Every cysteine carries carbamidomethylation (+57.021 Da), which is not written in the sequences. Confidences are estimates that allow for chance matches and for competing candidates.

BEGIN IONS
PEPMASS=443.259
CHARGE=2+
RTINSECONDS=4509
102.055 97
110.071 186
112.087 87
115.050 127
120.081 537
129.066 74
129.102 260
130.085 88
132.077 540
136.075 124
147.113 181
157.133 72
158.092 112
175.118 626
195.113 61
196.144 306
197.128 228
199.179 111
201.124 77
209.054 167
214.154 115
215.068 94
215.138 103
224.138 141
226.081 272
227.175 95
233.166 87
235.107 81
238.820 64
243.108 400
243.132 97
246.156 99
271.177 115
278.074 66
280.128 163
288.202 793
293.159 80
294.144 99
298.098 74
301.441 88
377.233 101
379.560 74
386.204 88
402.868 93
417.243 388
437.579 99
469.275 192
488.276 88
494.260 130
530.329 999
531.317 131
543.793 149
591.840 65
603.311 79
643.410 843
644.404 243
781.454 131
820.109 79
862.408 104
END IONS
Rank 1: NQLLELR 0.99
Modified residues: none; Chemical formula: C38H68N12O12; Explained intensity: 48%; Bond coverage: 5 of 6; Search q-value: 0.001
Assignments:
- y4, 530.329
- y5, 643.410
- y2, 288.202
- y1, 175.118
- b2, 243.108
- y3, 417.243
- b2-NH3, 226.081
- b4, 469.275
- y2-NH3, 271.177
- y1-NH3, 158.092
- internal LL-CO, 199.179
- internal LE-CO, 215.138
- y6-H2O^2, 377.233
- internal LE, 243.132
- E immonium, 102.055
- internal LL, 227.175
- R-NH3 immonium, 112.087

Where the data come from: The sample comes from Sus scrofa domesticus. Protease used: trypsin. Measured on Q Exactive HF (HCD).